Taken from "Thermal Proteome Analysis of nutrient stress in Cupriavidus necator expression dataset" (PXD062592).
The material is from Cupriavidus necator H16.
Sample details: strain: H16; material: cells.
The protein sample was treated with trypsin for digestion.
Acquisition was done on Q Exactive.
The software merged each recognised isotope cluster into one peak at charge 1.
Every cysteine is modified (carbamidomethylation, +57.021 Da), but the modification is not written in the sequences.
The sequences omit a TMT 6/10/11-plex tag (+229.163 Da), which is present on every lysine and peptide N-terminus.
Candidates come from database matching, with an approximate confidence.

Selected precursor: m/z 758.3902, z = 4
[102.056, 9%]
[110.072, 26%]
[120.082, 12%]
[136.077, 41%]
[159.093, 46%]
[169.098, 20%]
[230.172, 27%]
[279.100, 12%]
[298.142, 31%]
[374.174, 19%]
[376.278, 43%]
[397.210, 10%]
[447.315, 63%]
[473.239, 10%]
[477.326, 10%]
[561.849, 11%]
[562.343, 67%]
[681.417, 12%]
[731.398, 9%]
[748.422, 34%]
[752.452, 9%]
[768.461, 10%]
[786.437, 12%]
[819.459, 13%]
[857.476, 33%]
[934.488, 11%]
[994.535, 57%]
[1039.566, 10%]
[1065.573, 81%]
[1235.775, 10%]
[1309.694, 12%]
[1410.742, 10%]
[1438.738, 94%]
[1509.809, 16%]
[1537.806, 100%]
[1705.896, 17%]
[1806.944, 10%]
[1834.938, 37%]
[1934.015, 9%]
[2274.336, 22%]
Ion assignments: 376.28 = y1 | 447.32 = y2 | 562.34 = y3 | 748.42 = y4 | 819.46 = y5 | 934.49 = y6 | 786.44 = b5 | 857.48 = b6 | 994.54 = b7 | 1065.57 = b8 | 1309.69 = b10 | 1438.74 = b11 | 1537.81 = b12 | 1705.90 = b14 | 1834.94 = b15 | 1934.02 = b16 | 731.40 = y4-NH3 | 1410.74 = a11 | 1509.81 = a12 | 1806.94 = a15 | 169.10 = int AP | 279.10 = int YD | 298.14 = int PAE | 374.17 = int PFE | 397.21 = int EVPA | 473.24 = int PFEV | 102.06 = E immonium | 110.07 = H immonium | 120.08 = F immonium | 136.08 = Y immonium | 159.09 = W immonium | 230.17 = tag ion
Best match: EALGWAHAPFEVPAEVYDAWDAK
P(correct): 99%
Mods: only the fixed ones | Elemental formula: C137[13C]8H206N30[15N]2O39 | Calculated monoisotopic mass: 3029.5329 Da | Intensity explained: 91% | Bond coverage: 16 of 22 | From protein: Transketolase (tktA, Q0K6Z9) | Precursor neutral mass: 3029.532 Da | Order not fixed by the main ion series: E1-W5, P9-F10, P13-A14